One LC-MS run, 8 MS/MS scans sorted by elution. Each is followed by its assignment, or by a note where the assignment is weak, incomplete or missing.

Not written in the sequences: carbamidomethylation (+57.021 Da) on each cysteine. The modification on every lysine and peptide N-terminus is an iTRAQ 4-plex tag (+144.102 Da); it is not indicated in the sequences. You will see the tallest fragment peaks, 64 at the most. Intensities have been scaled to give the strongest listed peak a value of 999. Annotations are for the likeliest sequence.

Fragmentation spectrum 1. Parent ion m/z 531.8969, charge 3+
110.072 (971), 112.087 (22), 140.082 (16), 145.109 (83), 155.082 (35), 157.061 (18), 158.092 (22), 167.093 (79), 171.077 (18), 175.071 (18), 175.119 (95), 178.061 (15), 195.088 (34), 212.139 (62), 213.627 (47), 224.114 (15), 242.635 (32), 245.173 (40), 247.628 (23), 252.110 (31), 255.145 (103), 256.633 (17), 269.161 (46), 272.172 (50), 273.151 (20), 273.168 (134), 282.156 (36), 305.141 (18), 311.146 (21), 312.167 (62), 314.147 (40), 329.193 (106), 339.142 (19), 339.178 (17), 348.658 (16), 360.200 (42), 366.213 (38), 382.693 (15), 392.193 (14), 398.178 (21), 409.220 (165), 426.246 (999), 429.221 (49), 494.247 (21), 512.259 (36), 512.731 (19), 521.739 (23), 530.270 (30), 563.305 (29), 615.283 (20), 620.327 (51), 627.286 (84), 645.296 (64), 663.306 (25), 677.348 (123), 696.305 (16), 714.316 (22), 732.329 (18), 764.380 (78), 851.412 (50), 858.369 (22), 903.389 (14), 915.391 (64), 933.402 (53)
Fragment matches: 175.12: y1 +R, 272.17: y2 +P, 329.19: y3 +G, 426.25: y4 +P, 213.63: y4(2+), 563.31: y5 +H, 282.16: y5(2+), 620.33: y6 +G, 677.35: y7 +G, 339.18: y7(2+), 764.38: y8 +S, 382.69: y8(2+), 851.41: y9 +S, 273.17: b1 +Q, 360.20: b2 +S, 158.09: y1-NH3, 255.15: y2-NH3, 312.17: y3-NH3, 409.22: y4-NH3, 429.22: b3-H3PO4, 530.27: b4-H3PO4, 645.30: b5-H3PO4, 732.33: b6-H3PO4, 933.40: b9-H3PO4, 245.17: a1, 155.08: int(PG), 157.06: int(SS-H2O), 167.09: int(GH-CO), 175.07: int(SS), 195.09: int(GH), 252.11: int(GGH), 339.14: int(SGGH), 110.07: imm. H, 112.09: imm. R-NH3, 145.11: whole tag
Best hit: QSS[+79.9663]TDSSGGHPGPR [leaning, 80%] or QSST[+79.9663]DSSGGHPGPR [doubtful, 15%]
Same sequence; the site is what is uncertain.

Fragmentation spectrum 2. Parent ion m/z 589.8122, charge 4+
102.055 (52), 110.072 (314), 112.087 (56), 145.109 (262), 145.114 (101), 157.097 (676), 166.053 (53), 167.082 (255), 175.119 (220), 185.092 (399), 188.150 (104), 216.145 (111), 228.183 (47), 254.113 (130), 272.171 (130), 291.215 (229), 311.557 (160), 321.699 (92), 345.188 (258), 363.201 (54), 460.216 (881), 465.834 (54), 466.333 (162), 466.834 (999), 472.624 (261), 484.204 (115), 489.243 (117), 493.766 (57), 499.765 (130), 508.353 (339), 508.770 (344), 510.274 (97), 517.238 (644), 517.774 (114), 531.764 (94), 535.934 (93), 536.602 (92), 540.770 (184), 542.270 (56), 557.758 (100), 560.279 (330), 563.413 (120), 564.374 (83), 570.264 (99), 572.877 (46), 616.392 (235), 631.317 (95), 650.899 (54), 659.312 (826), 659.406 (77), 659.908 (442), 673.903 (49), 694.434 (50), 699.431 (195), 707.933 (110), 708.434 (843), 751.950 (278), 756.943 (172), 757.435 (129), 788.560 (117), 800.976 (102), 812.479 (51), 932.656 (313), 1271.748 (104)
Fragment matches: 291.22: y1 +K, 563.41: y2 +K, 932.66: y4 +PK, 466.83: y4(2+), 311.56: y4(3+), 216.15: b1 +A, 345.19: b2 +E, 460.22: b3 +D, 517.24: b4 +G, 659.31: b6 +AA, 508.35: y5-H3PO4(2+), 572.88: y6-H3PO4(2+), 616.39: y7-H3PO4(2+), 659.91: y8-H3PO4(2+), 708.43: y9-H3PO4(2+), 751.95: y10-H3PO4(2+), 570.26: b5-H2O, 188.15: a1, 489.24: a4, 631.32: a6, 157.10: int(PS-CO), 167.08: int(PS-H2O), 185.09: int(PS), 102.06: imm. E, 145.11: whole tag
Best hit: AEDGAAPSPSSET[+79.9663]PKKK [confident, 99%]

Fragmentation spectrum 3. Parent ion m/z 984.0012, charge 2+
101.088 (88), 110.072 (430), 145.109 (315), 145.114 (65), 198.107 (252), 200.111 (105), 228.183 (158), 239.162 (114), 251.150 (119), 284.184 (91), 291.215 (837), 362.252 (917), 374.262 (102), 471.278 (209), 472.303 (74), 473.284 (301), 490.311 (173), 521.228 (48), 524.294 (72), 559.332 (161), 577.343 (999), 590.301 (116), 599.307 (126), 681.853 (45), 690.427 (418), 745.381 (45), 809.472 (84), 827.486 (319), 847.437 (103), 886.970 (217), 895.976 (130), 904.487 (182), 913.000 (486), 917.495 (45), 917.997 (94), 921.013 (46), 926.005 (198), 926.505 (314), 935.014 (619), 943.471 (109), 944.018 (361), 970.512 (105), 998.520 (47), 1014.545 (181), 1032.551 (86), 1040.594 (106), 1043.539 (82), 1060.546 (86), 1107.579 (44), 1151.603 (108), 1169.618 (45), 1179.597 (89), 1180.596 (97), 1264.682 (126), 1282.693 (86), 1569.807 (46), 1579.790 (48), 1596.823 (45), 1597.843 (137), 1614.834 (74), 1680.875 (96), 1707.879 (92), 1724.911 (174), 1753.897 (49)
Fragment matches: 291.22: y1 +K, 362.25: y2 +A, 490.31: y3 +Q, 577.34: y4 +S, 690.43: y5 +L, 827.49: y6 +H, 1040.59: y8 +NV, 521.23: b7(2+), 472.30: y3-H2O, 473.28: y3-NH3, 559.33: y4-H2O, 809.47: y6-H2O, 471.28: b3-H3PO4, 943.47: b7-H3PO4, 1179.60: b9-H3PO4, 590.30: b9-H3PO4(2+), 374.26: a2, 935.01: precursor-H3PO4(2+), 251.15: int(HL), 110.07: imm. H, 145.11: whole tag, 1180.60: b9-H3PO4 M+1
Best hit: RTS[+79.9663]TQENVHLSQAK [tentative, 55%] or RTST[+79.9663]QENVHLSQAK [doubtful, 25%] or RT[+79.9663]STQENVHLSQAK [doubtful, 15%]
Same sequence; the site is what is uncertain.

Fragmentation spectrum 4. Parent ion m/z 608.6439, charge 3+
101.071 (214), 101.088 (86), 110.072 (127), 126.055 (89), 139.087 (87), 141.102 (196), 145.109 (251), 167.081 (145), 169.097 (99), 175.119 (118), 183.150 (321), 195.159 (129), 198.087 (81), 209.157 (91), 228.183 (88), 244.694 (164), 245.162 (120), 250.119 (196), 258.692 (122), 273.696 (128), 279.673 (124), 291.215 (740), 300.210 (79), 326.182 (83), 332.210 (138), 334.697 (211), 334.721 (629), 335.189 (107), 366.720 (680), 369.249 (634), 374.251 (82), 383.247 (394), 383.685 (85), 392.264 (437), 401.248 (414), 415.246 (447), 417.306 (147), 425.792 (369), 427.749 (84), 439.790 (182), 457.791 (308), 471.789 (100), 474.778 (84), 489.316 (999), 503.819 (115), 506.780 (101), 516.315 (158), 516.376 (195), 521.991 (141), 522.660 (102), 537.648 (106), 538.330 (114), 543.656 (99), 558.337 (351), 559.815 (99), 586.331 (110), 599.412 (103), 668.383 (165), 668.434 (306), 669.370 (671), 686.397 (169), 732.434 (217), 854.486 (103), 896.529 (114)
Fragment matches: 291.22: y1 +K, 392.26: y2 +T, 489.32: y3 +P, 245.16: y3(2+), 417.31: b1 +K, 209.16: b1(2+), 516.38: b2 +V, 258.69: b2(2+), 332.21: b3(2+) +M[+15.9949], 374.25: y2-H2O, 558.34: y4-H3PO4, 279.67: y4-H3PO4(2+), 686.40: y5-H3PO4, 383.69: y5-H2O(2+), 896.53: y7-H3PO4, 599.41: b3-CH4SO, 732.43: b4-H3PO4, 366.72: b4-H3PO4(2+), 415.25: b5-H3PO4(2+), 471.79: b6-H3PO4(2+), 101.07: imm. Q, 145.11: whole tag
Best hit: KVM[+15.9949]S[+79.9663]PLQS[+79.9663]PTK [confident, 99%]

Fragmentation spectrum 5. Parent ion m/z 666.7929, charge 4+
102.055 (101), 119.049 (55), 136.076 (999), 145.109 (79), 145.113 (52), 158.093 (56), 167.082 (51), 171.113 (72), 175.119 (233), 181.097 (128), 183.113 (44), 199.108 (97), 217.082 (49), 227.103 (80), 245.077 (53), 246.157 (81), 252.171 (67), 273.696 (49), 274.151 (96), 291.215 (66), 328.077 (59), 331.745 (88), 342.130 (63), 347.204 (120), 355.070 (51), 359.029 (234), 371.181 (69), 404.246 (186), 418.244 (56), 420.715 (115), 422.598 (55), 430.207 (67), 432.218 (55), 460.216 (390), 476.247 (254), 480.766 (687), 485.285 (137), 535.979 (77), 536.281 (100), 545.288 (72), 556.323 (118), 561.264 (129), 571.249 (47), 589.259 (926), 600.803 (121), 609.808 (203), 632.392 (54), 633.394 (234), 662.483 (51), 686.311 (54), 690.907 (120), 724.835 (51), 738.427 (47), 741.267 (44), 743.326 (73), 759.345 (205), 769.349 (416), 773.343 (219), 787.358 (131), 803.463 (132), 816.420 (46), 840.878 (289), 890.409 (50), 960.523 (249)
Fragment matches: 175.12: y1 +R, 246.16: y2 +A, 347.20: y3 +T, 476.25: y4 +E, 960.52: y7 +PKD, 480.77: y7(2+), 545.29: y8(2+) +E, 609.81: y9(2+) +E, 724.84: y11(2+) +DD, 274.15: b1 +E, 460.22: b3 +GE, 589.26: b4 +E, 686.31: b5 +P, 787.36: b6 +T, 158.09: y1-NH3, 536.28: y8-H2O(2+), 600.80: y9-H2O(2+), 759.35: y12-H3PO4(2+), 840.88: y13-H3PO4(2+), 890.41: y14-H3PO4(2+), 571.25: b4-H2O, 769.35: b6-H2O, 432.22: a3, 561.26: a4, 171.11: int(PT-CO), 181.10: int(PT-H2O), 199.11: int(PT), 217.08: int(DE-CO), 227.10: int(EP), 245.08: int(DE), 485.29: int(PKD), 102.06: imm. E, 136.08: imm. Y, 145.11: whole tag
Best hit: EGEEPTVYS[+79.9663]DDEEPKDETAR [confident, 99%]

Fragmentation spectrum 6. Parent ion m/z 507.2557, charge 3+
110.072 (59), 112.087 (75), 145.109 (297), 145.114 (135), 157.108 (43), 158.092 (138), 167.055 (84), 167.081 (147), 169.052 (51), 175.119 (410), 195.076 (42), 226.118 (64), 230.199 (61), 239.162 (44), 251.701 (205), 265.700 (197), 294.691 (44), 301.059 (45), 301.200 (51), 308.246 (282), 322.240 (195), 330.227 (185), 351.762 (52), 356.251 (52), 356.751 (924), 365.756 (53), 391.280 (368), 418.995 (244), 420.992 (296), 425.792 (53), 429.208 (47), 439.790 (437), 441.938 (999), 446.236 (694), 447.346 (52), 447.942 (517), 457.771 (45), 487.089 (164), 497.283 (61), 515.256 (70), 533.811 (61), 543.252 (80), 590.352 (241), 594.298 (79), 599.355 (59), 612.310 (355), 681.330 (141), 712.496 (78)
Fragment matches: 175.12: y1 +R, 446.24: y4 +PSS, 265.70: b2(2+) +LK, 322.24: b3(2+) +L, 157.11: y1-H2O, 158.09: y1-NH3, 429.21: y4-NH3, 515.26: y5-H3PO4, 612.31: y6-H3PO4, 712.50: b4-H3PO4, 356.75: b4-H3PO4(2+), 230.20: a1, 112.09: imm. R-NH3, 145.11: whole tag
Best hit: LKLS[+79.9663]PS[+79.9663]PSSR [confident, 99%]

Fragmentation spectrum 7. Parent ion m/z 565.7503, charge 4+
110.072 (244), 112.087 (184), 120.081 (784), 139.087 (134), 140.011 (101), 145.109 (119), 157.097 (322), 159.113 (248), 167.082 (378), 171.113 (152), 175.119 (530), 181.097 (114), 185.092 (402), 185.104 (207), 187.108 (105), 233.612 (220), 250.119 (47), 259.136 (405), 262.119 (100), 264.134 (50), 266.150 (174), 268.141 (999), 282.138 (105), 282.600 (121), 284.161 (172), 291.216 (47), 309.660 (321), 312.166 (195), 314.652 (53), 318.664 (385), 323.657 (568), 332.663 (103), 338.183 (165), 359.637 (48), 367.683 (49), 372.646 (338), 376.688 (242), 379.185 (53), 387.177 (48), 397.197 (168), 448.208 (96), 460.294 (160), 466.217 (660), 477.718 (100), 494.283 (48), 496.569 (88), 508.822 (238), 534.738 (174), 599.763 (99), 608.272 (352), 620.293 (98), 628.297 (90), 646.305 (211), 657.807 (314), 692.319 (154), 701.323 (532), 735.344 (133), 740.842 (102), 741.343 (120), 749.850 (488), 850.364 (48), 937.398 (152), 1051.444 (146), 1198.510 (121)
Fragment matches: 175.12: y1 +R, 338.18: y2 +Y, 494.28: y3 +R, 312.17: y4(2+) +E, 376.69: y5(2+) +E, 477.72: y7(2+) +SD, 534.74: y8(2+) +N, 608.27: y9(2+) +F, 657.81: y10(2+) +V, 701.32: y11(2+) +S, 749.85: y12(2+) +P, 397.20: b2 +DH, 282.60: b3(2+) +S[+79.9663], 735.34: y5-NH3, 367.68: y5-H2O(2+), 850.36: y6-NH3, 937.40: y7-NH3, 1051.44: y8-NH3, 1198.51: y9-NH3, 599.76: y9-NH3(2+), 692.32: y11-H2O(2+), 740.84: y12-H2O(2+), 741.34: y12-NH3(2+), 379.19: b2-H2O, 466.22: b3-H3PO4, 233.61: b3-H3PO4(2+), 282.14: b4-H3PO4(2+), 332.66: b5-H3PO4(2+), 372.65: b5-H2O(2+), 157.10: int(PS-CO), 159.11: int(SV-CO), 167.08: int(PS-H2O), 185.09: int(PS), 187.11: int(SV), 262.12: int(FN), 266.15: int(PSV-H2O), 284.16: int(PSV), 110.07: imm. H, 112.09: imm. R-NH3, 120.08: imm. F, 145.11: whole tag
Best hit: DHS[+79.9663]PTPSVFNSDEERYR [confident, 99%]

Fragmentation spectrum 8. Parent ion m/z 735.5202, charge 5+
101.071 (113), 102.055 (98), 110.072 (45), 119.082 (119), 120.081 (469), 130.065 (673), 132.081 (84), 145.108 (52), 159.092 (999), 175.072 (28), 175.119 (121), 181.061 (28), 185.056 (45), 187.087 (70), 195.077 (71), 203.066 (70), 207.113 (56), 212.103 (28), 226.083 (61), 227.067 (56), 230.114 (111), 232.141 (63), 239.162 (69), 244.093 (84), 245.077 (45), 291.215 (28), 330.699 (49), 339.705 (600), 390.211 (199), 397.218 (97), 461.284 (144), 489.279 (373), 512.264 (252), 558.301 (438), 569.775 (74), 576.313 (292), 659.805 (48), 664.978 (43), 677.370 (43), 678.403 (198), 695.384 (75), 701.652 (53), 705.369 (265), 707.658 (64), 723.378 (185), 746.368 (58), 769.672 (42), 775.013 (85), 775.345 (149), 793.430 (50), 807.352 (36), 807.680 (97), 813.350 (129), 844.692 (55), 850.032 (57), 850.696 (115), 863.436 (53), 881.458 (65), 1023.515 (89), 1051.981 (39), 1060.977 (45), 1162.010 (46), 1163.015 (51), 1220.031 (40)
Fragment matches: 175.12: y1 +R, 678.40: y5, 339.71: y5(2+), 793.43: y6 +D, 397.22: y6(2+), 1023.52: y8 +TE, 512.26: y8(2+), 569.78: y9(2+) +D, 232.14: b1 +S, 390.21: b3 +TG, 489.28: b4 +V, 576.31: b5 +S, 723.38: b6 +F, 330.70: y5-H2O(2+), 746.37: y12-H3PO4(2+), 1060.98: y17-H3PO4(2+), 1162.01: y19-H3PO4(2+), 558.30: b5-H2O, 705.37: b6-H2O, 461.28: a4, 695.38: a6, 175.07: int(SS), 185.06: int(DS-H2O), 203.07: int(DS), 212.10: int(TQ-H2O), 227.07: int(DE-H2O), 230.11: int(TQ), 244.09: int(QD), 245.08: int(DE), 101.07: imm. Q, 102.06: imm. E, 120.08: imm. F, 159.09: imm. W, 145.11: whole tag
Best hit: STGVSFWTQDSDENEQERQS[+79.9663]DTEDGSSKR [fairly confident, 85%]

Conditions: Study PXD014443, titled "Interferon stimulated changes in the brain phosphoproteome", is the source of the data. The sample is from Mus musculus. The sample: material: primary astrocytes; extract: singly phosphorylated peptides; fraction: 2. Proteolysis was carried out with trypsin. The mass spectrometer was Q Exactive.